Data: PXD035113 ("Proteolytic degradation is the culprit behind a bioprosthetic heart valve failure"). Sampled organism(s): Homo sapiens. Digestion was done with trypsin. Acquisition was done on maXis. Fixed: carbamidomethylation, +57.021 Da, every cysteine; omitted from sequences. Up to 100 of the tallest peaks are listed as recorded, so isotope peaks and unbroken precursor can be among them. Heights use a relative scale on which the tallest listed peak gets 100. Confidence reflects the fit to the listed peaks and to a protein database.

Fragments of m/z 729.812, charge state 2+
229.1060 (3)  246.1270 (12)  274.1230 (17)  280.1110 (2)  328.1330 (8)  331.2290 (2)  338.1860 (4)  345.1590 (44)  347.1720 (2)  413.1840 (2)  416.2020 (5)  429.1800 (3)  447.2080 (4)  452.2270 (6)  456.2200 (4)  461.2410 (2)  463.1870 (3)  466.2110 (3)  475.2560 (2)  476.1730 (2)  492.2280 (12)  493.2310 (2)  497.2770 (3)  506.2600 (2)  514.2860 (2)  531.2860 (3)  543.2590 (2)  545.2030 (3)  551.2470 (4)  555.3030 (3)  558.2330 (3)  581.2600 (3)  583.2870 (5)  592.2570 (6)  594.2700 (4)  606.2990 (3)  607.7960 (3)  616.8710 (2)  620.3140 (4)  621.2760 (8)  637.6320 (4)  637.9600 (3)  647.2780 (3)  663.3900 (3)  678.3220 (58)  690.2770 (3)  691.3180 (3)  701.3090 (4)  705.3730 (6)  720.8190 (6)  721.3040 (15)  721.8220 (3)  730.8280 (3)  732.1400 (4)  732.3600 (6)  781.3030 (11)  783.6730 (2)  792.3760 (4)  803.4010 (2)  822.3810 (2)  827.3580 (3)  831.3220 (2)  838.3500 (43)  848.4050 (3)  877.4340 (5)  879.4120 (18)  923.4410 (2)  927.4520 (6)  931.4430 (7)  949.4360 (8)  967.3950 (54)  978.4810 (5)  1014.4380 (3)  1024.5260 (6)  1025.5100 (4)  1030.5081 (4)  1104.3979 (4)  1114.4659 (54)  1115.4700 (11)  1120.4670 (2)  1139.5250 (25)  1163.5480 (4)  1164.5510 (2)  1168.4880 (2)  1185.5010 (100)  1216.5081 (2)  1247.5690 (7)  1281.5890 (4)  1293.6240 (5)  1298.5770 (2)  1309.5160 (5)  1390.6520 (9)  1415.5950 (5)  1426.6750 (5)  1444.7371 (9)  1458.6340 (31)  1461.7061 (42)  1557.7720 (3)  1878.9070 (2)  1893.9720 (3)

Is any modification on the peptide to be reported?
Negative.

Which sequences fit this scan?
  CLAFECPENYR (0.99)

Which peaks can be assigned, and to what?
a2 = 246.1270, b2 = 274.1230, y2 = 338.1860, b3 = 345.1590, y3 = 452.2270, internal-LAFE = 461.2410, b4 = 492.2280, b4 M+1 = 493.2310, b5 = 621.2760, y5 = 678.3220, prec-NH3++ = 721.3040, b6 = 781.3030, y6 = 838.3500, y7 = 967.3950, y8 = 1114.4659, y8 M+1 = 1115.4700, y9-NH3 = 1168.4880, y9 = 1185.5010, y10 = 1298.5770

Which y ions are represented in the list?
y2, y3, y5, y6, y7, y8, y9 and y10.